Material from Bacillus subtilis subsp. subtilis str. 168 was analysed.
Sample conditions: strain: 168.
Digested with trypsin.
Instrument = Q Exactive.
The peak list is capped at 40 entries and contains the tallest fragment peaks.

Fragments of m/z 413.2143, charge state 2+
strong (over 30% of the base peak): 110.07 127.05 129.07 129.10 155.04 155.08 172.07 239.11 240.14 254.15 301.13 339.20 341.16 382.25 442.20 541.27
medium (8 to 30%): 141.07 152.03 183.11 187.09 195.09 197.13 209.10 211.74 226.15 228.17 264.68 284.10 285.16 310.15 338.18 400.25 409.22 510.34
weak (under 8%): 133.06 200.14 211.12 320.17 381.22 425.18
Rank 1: GNIVTHAN
Probability correct: 0.98
Runners-up: none found
Modifications: none
Elemental formula: C34H56N12O12
Matched intensity: 36%
From protein: Surfactin synthase subunit 1 (srfAA, P27206)
Protein positions: 1665-1672
Species: Bacillus subtilis
Neutral mass: 824.414 Da
Termini: one end was not made by the enzyme
Order not shown by the fragments: G1-N2, H6-A7
Annotated peaks: 110.07 = H immonium; 133.06 = y1; 155.04 = b2-17; 172.07 = b2; 285.16 = b3; 310.15 = internal THA; 338.18 = b7-18(2+); 341.16 = y3; 409.22 = internal VTHA; 425.18 = y4-17; 442.20 = y4; 541.27 = y5